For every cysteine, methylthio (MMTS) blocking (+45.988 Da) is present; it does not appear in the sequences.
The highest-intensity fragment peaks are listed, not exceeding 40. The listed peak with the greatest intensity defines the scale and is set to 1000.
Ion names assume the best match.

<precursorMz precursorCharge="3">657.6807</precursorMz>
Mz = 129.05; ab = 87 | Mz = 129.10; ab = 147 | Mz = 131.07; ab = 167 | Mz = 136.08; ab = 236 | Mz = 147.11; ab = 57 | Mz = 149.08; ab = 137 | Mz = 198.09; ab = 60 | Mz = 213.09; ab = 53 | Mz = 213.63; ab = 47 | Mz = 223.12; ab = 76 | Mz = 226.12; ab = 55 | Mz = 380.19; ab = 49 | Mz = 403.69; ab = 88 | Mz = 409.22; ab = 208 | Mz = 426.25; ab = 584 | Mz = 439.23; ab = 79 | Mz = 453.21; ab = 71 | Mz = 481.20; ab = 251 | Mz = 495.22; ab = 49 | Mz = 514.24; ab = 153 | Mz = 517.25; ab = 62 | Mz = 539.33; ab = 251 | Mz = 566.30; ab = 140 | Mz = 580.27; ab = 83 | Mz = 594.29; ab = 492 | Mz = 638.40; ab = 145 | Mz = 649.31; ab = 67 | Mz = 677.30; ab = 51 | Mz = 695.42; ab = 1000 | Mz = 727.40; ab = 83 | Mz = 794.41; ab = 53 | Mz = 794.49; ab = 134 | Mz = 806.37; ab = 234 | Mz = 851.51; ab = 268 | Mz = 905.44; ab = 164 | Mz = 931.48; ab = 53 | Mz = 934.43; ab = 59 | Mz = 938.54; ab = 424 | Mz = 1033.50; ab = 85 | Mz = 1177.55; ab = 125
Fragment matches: 213.09 -> int. PD | 213.63 -> y4++ | 380.19 -> int. EHI | 403.69 -> b7++ | 409.22 -> y4-NH3 | 426.25 -> y4 | 481.20 -> b4 | 495.22 -> int. DEHI | 517.25 -> b9++ | 539.33 -> y5 | 566.30 -> a5 | 580.27 -> b11-H2O++ | 594.29 -> b5 | 638.40 -> y6 | 695.42 -> y7 | 794.49 -> y8 | 806.37 -> b7 | 851.51 -> y9 | 905.44 -> b8 | 938.54 -> y10 | 1033.50 -> b9 | 1177.55 -> b11
Call: VDEHIPDVQSGVGVIPGPR (confidence 0.99)
Modifications: none; Formula: C86H139N25O28; Calculated mass: 1970.0221 Da; Error: -0.9 ppm; Cleavages seen: 11 of 18; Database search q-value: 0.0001; From protein: Protein transport protein sec16 (AXG93_2490s1400, A0A176W5R0); Neutral mass: 1970.020 Da; Residues whose order the peaks leave open: V1-H4, P6-D7, P16-R19

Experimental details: The biological material was derived from Marchantia polymorpha. The peptides result from digestion with trypsin. Peptides were fragmented with HCD and the spectra were recorded on Orbitrap Exploris 480.